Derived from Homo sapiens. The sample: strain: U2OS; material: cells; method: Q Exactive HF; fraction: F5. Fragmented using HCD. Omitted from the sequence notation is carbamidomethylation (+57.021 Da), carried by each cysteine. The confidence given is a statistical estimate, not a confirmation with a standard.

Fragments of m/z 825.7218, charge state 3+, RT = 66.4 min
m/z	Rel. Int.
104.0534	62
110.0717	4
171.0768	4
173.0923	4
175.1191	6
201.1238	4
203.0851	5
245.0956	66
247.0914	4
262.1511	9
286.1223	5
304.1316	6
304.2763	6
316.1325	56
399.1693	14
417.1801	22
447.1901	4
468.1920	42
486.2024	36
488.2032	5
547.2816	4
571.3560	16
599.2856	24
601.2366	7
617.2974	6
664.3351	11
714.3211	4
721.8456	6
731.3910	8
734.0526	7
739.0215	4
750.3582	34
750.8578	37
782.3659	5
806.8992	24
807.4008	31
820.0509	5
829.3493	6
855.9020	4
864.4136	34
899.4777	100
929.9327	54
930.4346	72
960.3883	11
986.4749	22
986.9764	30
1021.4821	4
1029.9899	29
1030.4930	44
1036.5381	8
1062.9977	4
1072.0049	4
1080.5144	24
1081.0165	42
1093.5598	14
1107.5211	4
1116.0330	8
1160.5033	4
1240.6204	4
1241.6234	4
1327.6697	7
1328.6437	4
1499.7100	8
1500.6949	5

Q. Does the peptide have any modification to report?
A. Modified: yes (acetylation on the N-terminus).

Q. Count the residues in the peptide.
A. Number of residues: 23.

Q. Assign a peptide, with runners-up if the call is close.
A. (+42.01)-AMATSLMDIGDSFGHPACPLVSR
Confidence: 0.99

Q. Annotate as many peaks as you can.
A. [(175.1191, "y1"), (262.1511, "y2"), (571.3560, "y5"), (731.3910, "y6"), (899.4777, "y8"), (1036.5381, "y9"), (1093.5598, "y10"), (547.2816, "y10++"), (1240.6204, "y11"), (1327.6697, "y12"), (664.3351, "y12++"), (721.8456, "y13++"), (1499.7100, "y14"), (750.3582, "y14++"), (806.8992, "y15++"), (864.4136, "y16++"), (929.9327, "y17++"), (986.4749, "y18++"), (1029.9899, "y19++"), (1080.5144, "y20++"), (1116.0330, "y21++"), (245.0956, "b2"), (316.1325, "b3"), (417.1801, "b4"), (617.2974, "b6"), (855.9020, "y16-NH3++"), (1021.4821, "y19-NH3++"), (1072.0049, "y20-NH3++"), (399.1693, "b4-H2O"), (486.2024, "b5-H2O"), (599.2856, "b6-H2O"), (820.0509, "precursor-NH3+++"), (173.0923, "internal AT"), (201.1238, "internal SL"), (203.0851, "internal MA"), (286.1223, "internal MAT-H2O"), (304.1316, "internal MAT"), (447.1901, "internal SLMD"), (104.0534, "imm(M)"), (110.0717, "imm(H)"), (750.8578, "y14++ 13C"), (807.4008, "y15++ 13C"), (930.4346, "y17++ 13C"), (986.9764, "y18++ 13C"), (1030.4930, "y19++ 13C"), (1081.0165, "y20++ 13C"), (1241.6234, "y11 13C")]